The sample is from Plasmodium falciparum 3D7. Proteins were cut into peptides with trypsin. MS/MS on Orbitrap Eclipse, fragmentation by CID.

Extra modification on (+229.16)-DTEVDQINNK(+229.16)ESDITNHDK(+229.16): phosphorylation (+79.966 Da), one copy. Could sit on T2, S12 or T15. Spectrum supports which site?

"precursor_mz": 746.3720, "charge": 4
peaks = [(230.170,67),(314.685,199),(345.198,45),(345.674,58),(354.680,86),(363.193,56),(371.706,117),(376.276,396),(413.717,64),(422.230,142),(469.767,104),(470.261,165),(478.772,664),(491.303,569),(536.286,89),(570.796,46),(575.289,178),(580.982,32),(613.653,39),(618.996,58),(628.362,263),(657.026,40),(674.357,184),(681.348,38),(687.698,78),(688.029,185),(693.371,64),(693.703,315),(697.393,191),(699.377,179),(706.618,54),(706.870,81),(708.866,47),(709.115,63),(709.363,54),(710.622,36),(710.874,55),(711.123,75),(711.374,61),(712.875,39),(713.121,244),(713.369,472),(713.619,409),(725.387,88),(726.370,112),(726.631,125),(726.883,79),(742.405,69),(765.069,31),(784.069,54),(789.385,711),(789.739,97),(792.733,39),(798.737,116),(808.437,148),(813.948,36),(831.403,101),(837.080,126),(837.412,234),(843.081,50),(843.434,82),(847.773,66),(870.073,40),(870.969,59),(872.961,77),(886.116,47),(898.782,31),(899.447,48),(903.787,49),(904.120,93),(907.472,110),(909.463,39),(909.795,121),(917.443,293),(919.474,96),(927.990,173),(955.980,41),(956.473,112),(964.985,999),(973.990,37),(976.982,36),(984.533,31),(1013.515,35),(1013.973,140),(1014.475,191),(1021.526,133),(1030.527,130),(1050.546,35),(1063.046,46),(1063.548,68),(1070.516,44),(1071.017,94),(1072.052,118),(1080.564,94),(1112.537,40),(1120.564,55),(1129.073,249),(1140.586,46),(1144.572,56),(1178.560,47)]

Site assignment: S12 ((+229.16)-DTEVDQINNK(+229.16)ES(+79.97)DITNHDK(+229.16)). The evidence from y5++ at 422.230, y6++ at 478.772 and b13++ at 1013.973 fits S12 and not T15. Compatible with b4+ at 674.357, b5+ at 789.385 and b6+ at 917.443: S12. Not compatible: T2.

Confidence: very strong
Annotation:
mz,ion
964.985,b13-H3PO4++
789.385,b5+
478.772,y6++
491.303,y2+
376.276,y1+
917.443,b6+
628.362,y3+
1129.073,b16-H3PO4++
314.685,y3++
1014.475,b13++ isotope
674.357,b4+
575.289,b3+
927.990,y12-H3PO4++
470.261,y6-NH3++
808.437,b10++
422.230,y5++
1013.973,b13++
1021.526,b14-H3PO4++
1030.527,b7+
1072.052,b15-H3PO4++
371.706,y4++
907.472,b12-H3PO4++
469.767,y6-H2O++
831.403,b17+++
1071.017,b14++ isotope
536.286,y7++
872.961,b11++
742.405,y4+
230.170,intact tag
413.717,y5-NH3++
870.969,y11-H3PO4++
363.193,y4-NH3++
1144.572,b8+
1140.586,y8-H3PO4+
570.796,y8-H3PO4++
345.198,b1+
1070.516,b14++
976.982,y12++
813.948,y10-H3PO4++
984.533,y13-H3PO4++